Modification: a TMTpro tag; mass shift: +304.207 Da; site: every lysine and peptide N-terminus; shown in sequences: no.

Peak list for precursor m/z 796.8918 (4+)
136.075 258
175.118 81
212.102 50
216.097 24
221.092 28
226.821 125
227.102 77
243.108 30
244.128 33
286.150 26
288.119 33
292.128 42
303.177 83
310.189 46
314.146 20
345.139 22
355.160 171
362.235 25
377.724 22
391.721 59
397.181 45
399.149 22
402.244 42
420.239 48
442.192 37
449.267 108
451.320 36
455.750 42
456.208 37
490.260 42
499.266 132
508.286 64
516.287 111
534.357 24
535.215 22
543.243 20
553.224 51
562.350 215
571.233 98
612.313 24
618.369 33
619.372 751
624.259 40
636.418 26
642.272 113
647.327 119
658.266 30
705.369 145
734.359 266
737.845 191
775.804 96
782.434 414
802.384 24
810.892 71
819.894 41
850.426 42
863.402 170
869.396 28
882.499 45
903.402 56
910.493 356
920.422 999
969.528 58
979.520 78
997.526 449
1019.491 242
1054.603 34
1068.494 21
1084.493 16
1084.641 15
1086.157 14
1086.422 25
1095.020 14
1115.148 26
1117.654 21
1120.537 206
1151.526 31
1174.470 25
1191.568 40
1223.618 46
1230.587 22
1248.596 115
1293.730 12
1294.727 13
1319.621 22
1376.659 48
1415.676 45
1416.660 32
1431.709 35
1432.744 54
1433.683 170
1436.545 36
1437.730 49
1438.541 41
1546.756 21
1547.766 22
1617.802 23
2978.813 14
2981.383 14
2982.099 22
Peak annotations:
y(1) 175.118
y(2) 303.177
y(3) 402.244
y(4) 516.287
y(5) 647.327
y(6) 734.359
y(7) 863.402
y(8) 920.422
y(9) 1019.491
y(10) 1120.537
y(11) 1191.568
y(12) 1248.596
y(14) 1376.659
y(15) 1433.683
y(16) 1546.756
y(17) 1617.802
b(1) 362.235
b(2) 449.267
b(3) 562.350
b(4) 619.372
b(5) 782.434
b(6) 910.493
b(7) 997.526
b(9) 1223.618
y(2)-NH3 286.150
y(8)-NH3 903.402
y(12)-H2O 1230.587
y(15)-H2O 1415.676
y(15)-NH3 1416.660
b(7)-H2O 979.520
a(3) 534.357
a(6) 882.499
a(7) 969.528
internal QS 216.097
internal GY 221.092
internal PE 227.102
internal GGAG 243.108
internal TDA 288.119
internal YQ 292.128
internal QTD 345.139
internal PEQ 355.160
internal QSPE 442.192
internal PEQT 456.208
internal PEQTD 571.233
internal PEQTDA 642.272
immonium Y 136.075
y(16) M+1 1547.766
Proposed peptide: GSLGYQSPEQTDAIGGAGATVGESMNVQR
Reliability: near certain
Modified residues: only the fixed ones
Chemical formula: C126[13C]7H215N37[15N]2O49S
Theoretical neutral mass: 3183.5427 Da
Mass error: -1.4 ppm
Intensity explained: 74%
From protein: Alginate export domain-containing protein (Bd3348, Q6MI29)
Residues: 226-254
Neutral mass: 3183.538 Da

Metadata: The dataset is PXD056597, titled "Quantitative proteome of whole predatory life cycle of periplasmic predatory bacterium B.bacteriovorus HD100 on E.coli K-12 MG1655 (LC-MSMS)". Organism of origin: Bdellovibrio bacteriovorus HD100. Experimental condition: strain: HD100 and K-12 MG1655; material: cell pellet; genotype: wild type; medium: Ca/HEPES buffer. Cleaved with trypsin. Recorded on Orbitrap Fusion Lumos.